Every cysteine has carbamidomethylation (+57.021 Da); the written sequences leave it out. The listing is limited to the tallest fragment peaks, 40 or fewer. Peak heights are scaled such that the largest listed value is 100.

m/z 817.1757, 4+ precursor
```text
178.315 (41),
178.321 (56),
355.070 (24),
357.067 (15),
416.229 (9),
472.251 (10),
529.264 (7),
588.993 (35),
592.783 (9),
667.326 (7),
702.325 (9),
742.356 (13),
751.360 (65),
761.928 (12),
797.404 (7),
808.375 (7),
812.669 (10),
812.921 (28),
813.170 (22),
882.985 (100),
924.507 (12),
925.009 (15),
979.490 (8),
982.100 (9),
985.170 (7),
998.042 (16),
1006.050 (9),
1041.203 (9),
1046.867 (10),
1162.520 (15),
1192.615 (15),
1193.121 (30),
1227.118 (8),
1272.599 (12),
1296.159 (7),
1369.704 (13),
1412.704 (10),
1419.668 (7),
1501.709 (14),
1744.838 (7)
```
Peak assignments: y15++ 882.985 | y15+++ 588.993 | y17++ +FV 1006.050 | z4+ 529.264 | z13++ 761.928 | z16++ +VPE 924.507 | z17++ +F 998.042 | z25+++ 979.490 | b13+ 1501.709 | b13++ 751.360 | c11+ 1272.599 | c12+ +F 1419.668 | c15+ +VPE 1744.838 | c24++ 1369.704 | z3+H+ 416.229 | b13-H2O++ 742.356 | b23-NH3++ 1296.159 | precursor-H2O++++ 812.669 | precursor-NH3++++ 812.921 | precursor-NH3++++ M+1 813.170 | z16++ M+1 925.009
ID: EALLAACHEPYFVPESTPLQLQLLNFHK
Est. probability: 0.90
Other candidates: nothing close
PTMs: only the fixed ones
Matched intensity: 59%
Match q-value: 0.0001

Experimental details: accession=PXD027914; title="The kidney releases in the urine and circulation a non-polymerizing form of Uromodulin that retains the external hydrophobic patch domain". Recorded for this sample: organism: Homo sapiens; method: Orbitrap Fusion Lumos, trypsin digest, EThcD. Proteins were digested with trypsin. Tandem mass spectra were obtained by EThcD.